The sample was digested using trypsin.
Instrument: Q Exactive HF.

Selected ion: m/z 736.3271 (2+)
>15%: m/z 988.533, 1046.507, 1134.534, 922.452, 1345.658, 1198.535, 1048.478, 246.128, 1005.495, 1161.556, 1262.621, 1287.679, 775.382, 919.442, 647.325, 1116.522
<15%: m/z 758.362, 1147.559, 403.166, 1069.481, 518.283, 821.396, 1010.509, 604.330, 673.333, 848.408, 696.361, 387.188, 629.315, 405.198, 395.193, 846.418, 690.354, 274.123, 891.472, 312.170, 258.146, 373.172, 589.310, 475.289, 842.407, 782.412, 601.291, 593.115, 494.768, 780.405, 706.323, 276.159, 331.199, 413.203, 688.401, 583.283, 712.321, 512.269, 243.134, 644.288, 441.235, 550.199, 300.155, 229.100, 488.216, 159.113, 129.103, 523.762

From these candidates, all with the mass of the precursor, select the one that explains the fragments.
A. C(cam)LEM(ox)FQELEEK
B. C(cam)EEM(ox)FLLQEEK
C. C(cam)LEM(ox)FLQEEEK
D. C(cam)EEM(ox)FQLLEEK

Chosen: A (C(cam)LEM(ox)FQELEEK). Matched b and y ions stand at 11 for A, 2 for B, 9 for C and 3 for D.

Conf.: 99%
Ions assigned: y9-CH4SO 1134.534, y7 922.452, y9 1198.535, a2 246.128, y8-CH4SO 1005.495, y6 775.382, y5 647.325, y6-NH3 758.362, b3 403.166, y8 1069.481, y4 518.283, y3-H2O 387.188, y5-H2O 629.315, y3 405.198, b2 274.123, y2-H2O 258.146, y2 276.159, b4 550.199, y1-H2O 129.103